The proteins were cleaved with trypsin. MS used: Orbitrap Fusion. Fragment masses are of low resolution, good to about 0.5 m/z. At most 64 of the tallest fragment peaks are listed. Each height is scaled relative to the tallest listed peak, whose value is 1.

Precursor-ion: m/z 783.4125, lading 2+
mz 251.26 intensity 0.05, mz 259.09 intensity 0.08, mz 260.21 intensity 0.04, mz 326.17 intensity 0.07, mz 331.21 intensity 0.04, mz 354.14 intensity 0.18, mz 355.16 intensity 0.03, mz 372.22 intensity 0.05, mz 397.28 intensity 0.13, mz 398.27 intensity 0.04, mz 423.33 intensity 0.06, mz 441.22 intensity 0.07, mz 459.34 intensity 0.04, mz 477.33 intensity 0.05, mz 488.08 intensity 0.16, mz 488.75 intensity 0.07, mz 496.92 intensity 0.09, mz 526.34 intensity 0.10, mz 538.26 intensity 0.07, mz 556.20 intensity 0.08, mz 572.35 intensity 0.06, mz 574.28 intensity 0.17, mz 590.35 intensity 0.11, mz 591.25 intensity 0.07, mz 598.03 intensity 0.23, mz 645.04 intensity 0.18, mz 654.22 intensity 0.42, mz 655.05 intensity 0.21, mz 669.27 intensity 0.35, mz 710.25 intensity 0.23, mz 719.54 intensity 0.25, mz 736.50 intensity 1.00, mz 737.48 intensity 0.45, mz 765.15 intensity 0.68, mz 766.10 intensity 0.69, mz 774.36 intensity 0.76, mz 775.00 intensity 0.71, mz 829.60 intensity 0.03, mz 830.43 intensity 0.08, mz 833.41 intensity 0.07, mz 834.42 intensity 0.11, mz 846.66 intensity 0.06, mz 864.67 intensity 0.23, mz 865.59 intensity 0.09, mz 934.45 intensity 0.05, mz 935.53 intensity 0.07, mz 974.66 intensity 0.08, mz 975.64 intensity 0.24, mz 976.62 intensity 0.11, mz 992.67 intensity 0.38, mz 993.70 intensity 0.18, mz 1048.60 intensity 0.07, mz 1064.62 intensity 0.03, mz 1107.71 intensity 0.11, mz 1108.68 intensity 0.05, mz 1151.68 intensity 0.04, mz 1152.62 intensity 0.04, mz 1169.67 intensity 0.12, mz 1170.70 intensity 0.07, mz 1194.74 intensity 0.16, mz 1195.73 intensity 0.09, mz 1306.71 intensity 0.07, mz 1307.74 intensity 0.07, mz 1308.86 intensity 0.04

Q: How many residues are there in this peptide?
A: 13 residues in total.

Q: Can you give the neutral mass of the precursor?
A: Result 1564.810 Da; calc: (m/z − 1.00728) × 2.

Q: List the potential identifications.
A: EEISDQKPIEHIK
Confidence in the match: near certain, 99%

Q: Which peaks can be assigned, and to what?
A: {"397.28": "y3", "526.34": "y4", "736.50": "y6", "864.67": "y7", "992.67": "y8", "496.92": "y8 2+", "1107.71": "y9", "1194.74": "y10", "598.03": "y10 2+", "1307.74": "y11", "259.09": "b2", "372.22": "b3", "459.34": "b4", "574.28": "b5", "830.43": "b7", "1169.67": "b10", "1306.71": "b11", "846.66": "y7-H2O", "974.66": "y8-H2O", "975.64": "y8-NH3", "488.08": "y8-H2O 2+", "354.14": "b3-H2O", "441.22": "b4-H2O", "556.20": "b5-H2O", "1151.68": "b10-H2O", "654.22": "b11 2+ or y11 2+", "774.36": "precursor-H2O 2+", "355.16": "b3-H2O isotope", "398.27": "y3 isotope", "737.48": "y6 isotope", "865.59": "y7 isotope", "976.62": "y8-NH3 isotope", "993.70": "y8 isotope", "1108.68": "y9 isotope", "1170.70": "b10 isotope", "1195.73": "y10 isotope", "1308.86": "y11 isotope"}

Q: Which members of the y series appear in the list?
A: y3, y4, y6, y7, y8, y9, y10 and y11.

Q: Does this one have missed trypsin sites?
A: None were missed.